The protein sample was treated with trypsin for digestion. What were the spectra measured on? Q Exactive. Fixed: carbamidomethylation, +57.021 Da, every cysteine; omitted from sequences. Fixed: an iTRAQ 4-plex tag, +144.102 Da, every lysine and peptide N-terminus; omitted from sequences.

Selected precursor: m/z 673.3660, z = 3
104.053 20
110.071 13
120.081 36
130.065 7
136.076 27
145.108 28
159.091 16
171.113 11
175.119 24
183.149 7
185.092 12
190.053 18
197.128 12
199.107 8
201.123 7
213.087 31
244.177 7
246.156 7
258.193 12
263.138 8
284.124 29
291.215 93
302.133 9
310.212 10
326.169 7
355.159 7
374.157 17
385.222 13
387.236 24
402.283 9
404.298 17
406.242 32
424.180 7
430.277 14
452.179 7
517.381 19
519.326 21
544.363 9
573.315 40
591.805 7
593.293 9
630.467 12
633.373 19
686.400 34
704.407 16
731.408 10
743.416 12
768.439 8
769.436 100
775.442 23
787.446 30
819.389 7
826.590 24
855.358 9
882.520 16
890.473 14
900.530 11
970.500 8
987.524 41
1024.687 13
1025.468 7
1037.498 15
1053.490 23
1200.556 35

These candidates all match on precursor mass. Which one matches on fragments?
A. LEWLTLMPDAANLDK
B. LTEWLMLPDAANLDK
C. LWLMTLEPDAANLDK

A. Totals of matched b and y ions: 14 for A, 10 for B and 9 for C.

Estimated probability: 0.99
Fragment annotation: 291.215 = y1 | 406.242 = y2 | 519.326 = y3 | 633.373 = y4 | 704.407 = y5 | 775.442 = y6 | 890.473 = y7 | 987.524 = y8 | 258.193 = b1 | 387.236 = b2 | 573.315 = b3 | 686.400 = b4 | 787.446 = b5 | 900.530 = b6 | 970.500 = y8-NH3 | 769.436 = b5-H2O | 882.520 = b6-H2O | 185.092 = int(PD-CO) | 213.087 = int(PD) | 284.124 = int(PDA) | 355.159 = int(PDAA) | 104.053 = imm. M | 159.091 = imm. W | 145.108 = intact tag